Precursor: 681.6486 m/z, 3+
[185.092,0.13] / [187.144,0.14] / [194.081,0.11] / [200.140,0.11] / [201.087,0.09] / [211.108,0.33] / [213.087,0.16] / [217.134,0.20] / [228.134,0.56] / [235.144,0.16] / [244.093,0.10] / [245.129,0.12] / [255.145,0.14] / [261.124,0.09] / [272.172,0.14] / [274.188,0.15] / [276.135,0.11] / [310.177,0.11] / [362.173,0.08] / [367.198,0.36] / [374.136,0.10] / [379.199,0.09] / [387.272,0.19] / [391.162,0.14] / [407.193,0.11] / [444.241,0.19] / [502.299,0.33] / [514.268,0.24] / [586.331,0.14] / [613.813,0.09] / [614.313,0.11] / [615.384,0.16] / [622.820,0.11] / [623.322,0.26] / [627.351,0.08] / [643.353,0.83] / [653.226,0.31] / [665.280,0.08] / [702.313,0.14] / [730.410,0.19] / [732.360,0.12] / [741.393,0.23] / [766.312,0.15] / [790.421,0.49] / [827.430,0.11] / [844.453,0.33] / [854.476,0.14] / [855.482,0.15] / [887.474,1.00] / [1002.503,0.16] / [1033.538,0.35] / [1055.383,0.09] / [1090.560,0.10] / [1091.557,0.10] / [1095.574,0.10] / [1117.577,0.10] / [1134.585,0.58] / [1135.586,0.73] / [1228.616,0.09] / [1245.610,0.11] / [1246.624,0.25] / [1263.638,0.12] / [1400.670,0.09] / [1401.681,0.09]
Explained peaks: y(2) +PR (272.172) | y(5) +SLN (586.331) | y(6) +G (643.353) | y(7) +F (790.421) | y(8) +P (887.474) | y(8)++ (444.241) | y(9) +D (1002.503) | b(5) (653.226) | b(6) +I (766.312) | y(2)-NH3 (255.145) | b(2)-H2O (213.087) | b(6)-CH4SO (702.313) | int(FQD) (391.162)
Top hit: TEM(+15.99)QM(+15.99)IFQDPFGSLNPR - 99%
Modified residues: oxidation on M3 and oxidation on M5 | Monoisotopic mass: 2041.9237 Da | Error: +0.1 ppm | Share of listed intensity explained: 31% | Bonds covered: 8 of 16 | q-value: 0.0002 | Source protein: Peptide ABC transporter, ATP-binding protein (CT1645, Q8KBY7) | Residues: 95-111 | Measured neutral mass: 2041.924 Da | Residues whose order the peaks leave open: T1-M5, F7-Q8, S13-N15, P16-R17

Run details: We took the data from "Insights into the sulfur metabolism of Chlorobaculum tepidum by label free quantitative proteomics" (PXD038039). The biological source of the sample is Chlorobaculum tepidum TLS. The sample: material: extracellular sulfur globules; time: 40 hours post incubation. The digesting enzyme was trypsin. Precursor fragmentation: HCD.